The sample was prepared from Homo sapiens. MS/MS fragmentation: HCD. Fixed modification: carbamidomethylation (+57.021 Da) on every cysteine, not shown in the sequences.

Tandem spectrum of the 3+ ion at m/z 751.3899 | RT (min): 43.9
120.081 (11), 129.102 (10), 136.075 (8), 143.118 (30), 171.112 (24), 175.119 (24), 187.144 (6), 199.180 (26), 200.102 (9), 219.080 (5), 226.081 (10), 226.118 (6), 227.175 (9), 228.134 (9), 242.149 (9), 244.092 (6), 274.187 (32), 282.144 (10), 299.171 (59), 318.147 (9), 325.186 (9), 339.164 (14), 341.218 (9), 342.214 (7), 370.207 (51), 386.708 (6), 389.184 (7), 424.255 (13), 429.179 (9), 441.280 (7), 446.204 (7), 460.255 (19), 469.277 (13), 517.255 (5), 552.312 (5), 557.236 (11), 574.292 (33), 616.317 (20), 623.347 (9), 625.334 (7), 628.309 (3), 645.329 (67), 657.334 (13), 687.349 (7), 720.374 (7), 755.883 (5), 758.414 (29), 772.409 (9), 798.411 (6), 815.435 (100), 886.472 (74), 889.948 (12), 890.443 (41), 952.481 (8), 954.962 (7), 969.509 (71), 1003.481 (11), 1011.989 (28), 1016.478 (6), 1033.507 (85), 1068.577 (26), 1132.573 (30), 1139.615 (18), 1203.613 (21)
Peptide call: LEQHSRGLQAVM[Oxidation]AGLANGEVR (prob. 0.99)
Molecular formula: C93H158N32O31S
Theoretical neutral mass: 2251.1491 Da
Precursor error: -0.6 ppm
From protein: BBSome complex member BBS1 (BBS1, Q8NFJ9)
Protein positions: 336-356
Taxon: Homo sapiens
Observed mass: 2251.148 Da
Residues the ladder does not order: L1-Q9, G18-E19
Peak labels: 175.12 (y1), 274.19 (y2), 460.26 (y4), 574.29 (y5), 645.33 (y6), 758.41 (y7), 815.44 (y8), 886.47 (y9), 1033.51 (y10), 517.26 (y10^2), 1132.57 (y11), 1203.61 (y12), 628.31 (y6-17), 798.41 (y8-17), 969.51 (y10-64), 1016.48 (y10-17), 1068.58 (y11-64), 1139.62 (y12-64), 657.33 (y13-18^2), 143.12 (int. GL-28), 171.11 (int. GL), 200.10 (int. QA), 219.08 (int. M[Oxidation]A), 242.15 (int. LQ), 299.17 (int. GLQ), 318.15 (int. AVM[Oxidation]), 370.21 (int. GLQA), 389.18 (int. AVM[Oxidation]A), 446.20 (int. QAVM[Oxidation])